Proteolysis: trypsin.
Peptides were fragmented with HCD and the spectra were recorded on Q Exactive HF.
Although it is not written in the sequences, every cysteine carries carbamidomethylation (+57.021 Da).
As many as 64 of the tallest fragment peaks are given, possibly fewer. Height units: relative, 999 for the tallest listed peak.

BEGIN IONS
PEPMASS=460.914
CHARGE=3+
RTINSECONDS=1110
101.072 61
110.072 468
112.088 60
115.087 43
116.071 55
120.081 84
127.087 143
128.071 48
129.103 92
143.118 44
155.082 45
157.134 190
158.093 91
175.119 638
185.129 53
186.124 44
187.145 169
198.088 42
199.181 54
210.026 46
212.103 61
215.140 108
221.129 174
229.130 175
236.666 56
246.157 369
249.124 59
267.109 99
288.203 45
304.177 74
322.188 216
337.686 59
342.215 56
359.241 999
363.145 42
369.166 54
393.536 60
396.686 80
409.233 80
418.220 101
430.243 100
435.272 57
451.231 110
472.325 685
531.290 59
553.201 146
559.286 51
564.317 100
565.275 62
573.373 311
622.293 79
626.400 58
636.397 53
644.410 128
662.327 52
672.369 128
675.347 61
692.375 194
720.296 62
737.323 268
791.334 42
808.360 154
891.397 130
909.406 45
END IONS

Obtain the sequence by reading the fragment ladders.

Precursor (3+) at m/z 460.914: neutral mass 1379.720 Da.

y ladder, starting at 19.018 for water plus a proton, read from the C-terminus:
y1 175.119: +156.101 = R
y2 246.157: +71.038 = A
y3 359.241: +113.084 = L/I
y4 472.325: +113.084 = L/I
y5 573.373: +101.048 = T
y6 644.410: +71.037 = A
From: last y ion; to: whole peptide (MH+); difference: 736.32 = residues not identified by this step

b series, read from the N-terminus, beginning at a proton (1.007):
b2 185.129: +184.122 = maybe A + L/I; order not shown
b3 322.188: +137.059 = H
b4 451.231: +129.043 = E
b5 565.275: +114.044 = N
b6 622.293: +57.018 = G
b7 737.323: +115.030 = D
b8 808.360: +71.037 = A
b9 909.406: +101.046 = T

These singly charged ions give only part of the sequence: [184.122 Da]HENGDATLLAR. Any L could be I.

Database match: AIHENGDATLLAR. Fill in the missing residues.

184.122 = AI (calculated 184.121)
The peptide's calculated mass is 1379.716 Da.

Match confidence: 0.99
Peak annotations: y1 = 175.119; y2 = 246.157; y3 = 359.241; y4 = 472.325; y4²⁺ = 236.666; y5 = 573.373; y6 = 644.410; b2 = 185.129; b3 = 322.188; b4 = 451.231; b5 = 565.275; b6 = 622.293; b7 = 737.323; b7²⁺ = 369.166; b8 = 808.360; b9 = 909.406; y1-NH3 = 158.093; y2-NH3 = 229.130; y3-NH3 = 342.215; y6-H2O = 626.400; b3-H2O = 304.177; b7-NH3 = 720.296; b8-NH3 = 791.334; b9-H2O = 891.397; b11-H2O²⁺ = 559.286; a2 = 157.134; int(TL-CO) = 187.145; int(TL) = 215.140; int(HE) = 267.109; immonium H = 110.072; immonium R-NH3 = 112.088